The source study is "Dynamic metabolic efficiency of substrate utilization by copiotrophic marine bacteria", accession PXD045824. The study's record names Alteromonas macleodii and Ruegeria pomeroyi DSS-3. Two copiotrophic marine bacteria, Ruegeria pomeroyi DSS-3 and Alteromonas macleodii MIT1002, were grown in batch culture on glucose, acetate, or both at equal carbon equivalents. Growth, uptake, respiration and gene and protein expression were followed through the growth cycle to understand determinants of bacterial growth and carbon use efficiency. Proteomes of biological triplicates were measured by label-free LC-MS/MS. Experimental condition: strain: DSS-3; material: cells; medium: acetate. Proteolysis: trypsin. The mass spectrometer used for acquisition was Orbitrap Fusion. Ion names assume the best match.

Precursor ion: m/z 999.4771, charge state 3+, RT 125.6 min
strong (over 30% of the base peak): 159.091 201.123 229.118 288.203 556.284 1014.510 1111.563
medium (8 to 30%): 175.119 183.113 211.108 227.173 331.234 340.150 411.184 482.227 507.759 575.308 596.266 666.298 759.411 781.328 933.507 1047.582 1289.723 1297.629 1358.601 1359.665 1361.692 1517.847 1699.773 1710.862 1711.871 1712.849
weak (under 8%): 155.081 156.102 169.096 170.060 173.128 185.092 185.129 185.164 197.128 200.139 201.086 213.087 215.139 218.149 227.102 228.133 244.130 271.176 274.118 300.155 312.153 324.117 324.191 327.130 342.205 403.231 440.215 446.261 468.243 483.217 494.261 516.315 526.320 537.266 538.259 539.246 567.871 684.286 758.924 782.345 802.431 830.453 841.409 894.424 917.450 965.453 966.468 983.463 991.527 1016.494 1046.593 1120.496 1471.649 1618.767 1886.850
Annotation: 218.149 = y2 +AK, 331.234 = y3 +L, 446.261 = y4 +D, 575.308 = y5 +E, 802.431 = y7 +NI, 917.450 = y8 +D, 1014.510 = y9 +P, 507.759 = y9++, 1111.563 = y10 +P, 556.284 = y10++, 1886.850 = y16, 229.118 = b2 +EV, 342.205 = b3 +L, 1699.773 = b16, 200.139 = y2-H2O, 211.108 = b2-H2O, 324.191 = b3-H2O, 468.243 = b5-H2O, 201.123 = a2, 185.092 = int. PD-CO, 185.129 = int. LA, 213.087 = int. PD, 228.133 = int. NI, 300.155 = int. DLA, 327.130 = int. PDN, 440.215 = int. PDNI, 537.266 = int. PPDNI, 684.286 = int. PDNIED, 159.091 = immonium W
ID: EVLSGM[+15.9949]GLHLGMDVEDWPPDNIEDLAK (prob. 65%); EVLSGMGLHLGM[+15.9949]DVEDWPPDNIEDLAK (prob. 20%)
From protein: DNA-directed RNA polymerase subunit alpha (rpoA, Q5LW32); Residues: 306-332